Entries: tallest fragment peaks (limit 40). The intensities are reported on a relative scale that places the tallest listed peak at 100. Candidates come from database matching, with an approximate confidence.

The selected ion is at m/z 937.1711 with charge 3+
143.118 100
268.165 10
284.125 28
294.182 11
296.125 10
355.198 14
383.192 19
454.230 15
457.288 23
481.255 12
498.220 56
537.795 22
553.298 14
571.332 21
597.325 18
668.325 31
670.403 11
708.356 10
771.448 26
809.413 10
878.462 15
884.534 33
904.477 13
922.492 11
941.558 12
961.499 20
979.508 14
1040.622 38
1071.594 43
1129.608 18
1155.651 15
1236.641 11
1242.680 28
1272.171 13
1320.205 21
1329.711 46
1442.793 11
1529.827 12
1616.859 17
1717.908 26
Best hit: [Carbamidomethyl]-IPADVDPLTITSSLSSDGVLTVNGPRK
Reliability: 90%
Alternative assignments: none
PTMs: carbamidomethylation on the N-terminus; Calculated mass: 2808.4869 Da; Error: +1.6 ppm; Share of listed intensity explained: 79%; Bond coverage: 20 of 26; From protein: Alpha-crystallin B chain (CRYAB, P02511); Protein positions: 124-150; Organism: Homo sapiens; Order not fixed by the main ion series: A3-D4, P7-L8, G18-V19, G24-K27
Annotation: 143.12 [a1], 498.22 [PADVD internal], 1329.71 [y13], 1071.59 [y21++], 1040.62 [y10], 884.53 [y8], 668.33 [b6], 284.13 [PAD internal], 1242.68 [y12], 771.45 [y7], 1717.91 [y17], 457.29 [y4], 1320.21 [y26++], 571.33 [y5], 961.50 [b9-H2O], 383.19 [PADV internal], 1616.86 [y16], 878.46 [b8], 1155.65 [y11], 454.23 [b4], 553.30 [b5], 979.51 [b9], 1529.83 [y15], 670.40 [y6], 1442.79 [y14], 268.17 [b2]

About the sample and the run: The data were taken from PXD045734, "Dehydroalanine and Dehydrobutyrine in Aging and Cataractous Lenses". Biological source: Homo sapiens. Sample conditions: material: lens fiber cells; extract: urea-insoluble fraction. The peptides come from proteins digested with trypsin. The mass spectrometer used was Q Exactive, with HCD as the fragmentation method.